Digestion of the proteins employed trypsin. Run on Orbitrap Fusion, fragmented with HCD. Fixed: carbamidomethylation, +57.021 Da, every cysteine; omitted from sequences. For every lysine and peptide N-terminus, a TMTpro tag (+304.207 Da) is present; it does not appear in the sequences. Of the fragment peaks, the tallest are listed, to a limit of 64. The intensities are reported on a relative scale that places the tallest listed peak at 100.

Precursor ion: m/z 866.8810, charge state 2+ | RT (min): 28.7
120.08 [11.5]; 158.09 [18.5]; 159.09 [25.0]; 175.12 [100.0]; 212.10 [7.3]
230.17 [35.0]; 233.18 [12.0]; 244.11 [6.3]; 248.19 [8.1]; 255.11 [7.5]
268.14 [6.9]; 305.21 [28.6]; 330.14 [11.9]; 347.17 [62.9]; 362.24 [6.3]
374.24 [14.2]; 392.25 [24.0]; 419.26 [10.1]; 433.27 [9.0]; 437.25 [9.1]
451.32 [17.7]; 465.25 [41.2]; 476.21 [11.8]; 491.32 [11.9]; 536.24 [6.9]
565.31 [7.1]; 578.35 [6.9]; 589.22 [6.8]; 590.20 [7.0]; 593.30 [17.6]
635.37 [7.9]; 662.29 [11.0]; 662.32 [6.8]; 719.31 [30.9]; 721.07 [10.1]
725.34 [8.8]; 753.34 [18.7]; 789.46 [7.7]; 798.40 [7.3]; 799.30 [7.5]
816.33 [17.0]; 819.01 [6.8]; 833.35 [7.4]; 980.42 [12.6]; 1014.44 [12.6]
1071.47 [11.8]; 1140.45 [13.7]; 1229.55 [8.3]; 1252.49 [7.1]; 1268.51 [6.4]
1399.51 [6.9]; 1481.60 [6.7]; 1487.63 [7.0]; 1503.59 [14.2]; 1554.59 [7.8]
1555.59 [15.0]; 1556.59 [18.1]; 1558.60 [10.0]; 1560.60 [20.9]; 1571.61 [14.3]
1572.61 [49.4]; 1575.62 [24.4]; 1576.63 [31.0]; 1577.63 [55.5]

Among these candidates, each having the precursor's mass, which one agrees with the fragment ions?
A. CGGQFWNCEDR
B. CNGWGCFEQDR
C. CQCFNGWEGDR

The answer is CQCFNGWEGDR, option C.

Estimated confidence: secure, 99%
Assignments: 175.12 y1, 347.17 y3, 476.21 y4, 662.29 y5, 719.31 y6, 833.35 y7, 980.42 y8, 1140.45 y9, 1268.51 y10, 465.25 b1, 593.30 b2, 753.34 b3, 1014.44 b5, 1071.47 b6, 158.09 y1-NH3, 330.14 y3-NH3, 816.33 y7-NH3, 437.25 a1, 565.31 a2, 725.34 a3, 244.11 int. GW, 120.08 Imm-F, 159.09 Imm-W, 305.21 intact tag